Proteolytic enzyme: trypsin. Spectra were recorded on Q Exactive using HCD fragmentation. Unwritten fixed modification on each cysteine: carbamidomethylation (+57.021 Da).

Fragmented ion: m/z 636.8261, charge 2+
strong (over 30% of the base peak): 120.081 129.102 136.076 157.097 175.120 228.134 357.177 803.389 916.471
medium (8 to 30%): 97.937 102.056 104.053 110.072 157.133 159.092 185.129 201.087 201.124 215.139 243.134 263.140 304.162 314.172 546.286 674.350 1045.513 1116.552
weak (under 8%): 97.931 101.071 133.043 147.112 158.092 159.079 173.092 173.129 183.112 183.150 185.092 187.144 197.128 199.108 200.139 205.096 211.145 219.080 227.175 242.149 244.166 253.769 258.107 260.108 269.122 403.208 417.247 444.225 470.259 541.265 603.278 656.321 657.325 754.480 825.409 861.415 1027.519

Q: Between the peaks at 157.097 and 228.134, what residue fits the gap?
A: The interval measures 71.037 and matches alanine (A), residue mass 71.037.

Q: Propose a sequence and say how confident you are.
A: [+43.0058]-IAELEQEIER
Reliability: 0.90

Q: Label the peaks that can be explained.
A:
129.10: a1
157.10: b1
228.13: b2
803.39: y6
357.18: b3
916.47: y7
175.12: y1
1116.55: y9
201.09: internal AE
674.35: y5
1045.51: y8
314.17: internal AEL
102.06: imm(E)
304.16: y2
215.14: internal EL-CO
243.13: internal EL
546.29: y4
101.07: imm(Q)
417.25: y3
173.09: internal AE-CO
657.33: y5-NH3
200.14: a2
258.11: internal EQ
158.09: y1-NH3
470.26: b4

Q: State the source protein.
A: Tropomyosin 3 (Q0ZDL9), residues 148 to 157.

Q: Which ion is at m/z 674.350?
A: The peak at m/z 674.350 is y5: the last 5 residues (QEIER), charge 1+.